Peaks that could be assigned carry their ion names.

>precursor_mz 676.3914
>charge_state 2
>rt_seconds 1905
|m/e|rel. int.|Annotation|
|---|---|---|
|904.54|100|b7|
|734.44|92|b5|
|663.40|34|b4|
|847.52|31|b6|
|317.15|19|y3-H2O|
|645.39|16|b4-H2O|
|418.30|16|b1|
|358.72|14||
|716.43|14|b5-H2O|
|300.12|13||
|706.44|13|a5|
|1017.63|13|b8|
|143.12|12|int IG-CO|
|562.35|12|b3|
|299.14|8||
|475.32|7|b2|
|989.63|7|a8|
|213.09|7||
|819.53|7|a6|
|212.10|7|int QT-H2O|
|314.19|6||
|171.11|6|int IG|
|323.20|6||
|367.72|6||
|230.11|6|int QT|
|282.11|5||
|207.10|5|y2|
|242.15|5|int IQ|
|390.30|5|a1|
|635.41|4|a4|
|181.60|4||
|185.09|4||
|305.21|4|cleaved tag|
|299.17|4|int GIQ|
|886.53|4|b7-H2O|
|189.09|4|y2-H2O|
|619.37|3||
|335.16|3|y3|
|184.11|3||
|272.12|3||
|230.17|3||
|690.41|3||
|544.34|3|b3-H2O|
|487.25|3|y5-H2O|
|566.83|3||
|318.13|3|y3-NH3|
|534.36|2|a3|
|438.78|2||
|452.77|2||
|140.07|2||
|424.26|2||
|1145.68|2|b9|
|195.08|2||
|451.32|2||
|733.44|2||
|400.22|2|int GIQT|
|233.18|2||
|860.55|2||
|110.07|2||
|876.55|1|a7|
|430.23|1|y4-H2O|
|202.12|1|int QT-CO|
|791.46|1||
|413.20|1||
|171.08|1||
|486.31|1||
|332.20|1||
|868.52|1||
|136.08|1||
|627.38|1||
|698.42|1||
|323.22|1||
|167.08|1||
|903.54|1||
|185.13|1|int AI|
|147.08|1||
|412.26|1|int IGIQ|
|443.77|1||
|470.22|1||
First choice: [TMTpro]-LGSTAIGIQTS
Reliability: confident, 99%
Not ruled out: none in contention
Elemental formula: C52[13C]7H103N13[15N]2O20; Mass error: +0.2 ppm; Protein's organism: Mus musculus; Measured neutral mass: 1350.768 Da

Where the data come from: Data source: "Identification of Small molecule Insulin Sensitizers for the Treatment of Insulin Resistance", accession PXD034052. In terms of species, the sample is from Mus musculus. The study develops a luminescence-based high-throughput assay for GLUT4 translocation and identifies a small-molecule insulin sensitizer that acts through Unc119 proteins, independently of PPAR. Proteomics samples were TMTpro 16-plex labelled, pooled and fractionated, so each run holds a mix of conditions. Enzyme used for proteolysis: trypsin. Spectra were recorded on Orbitrap Eclipse using HCD fragmentation.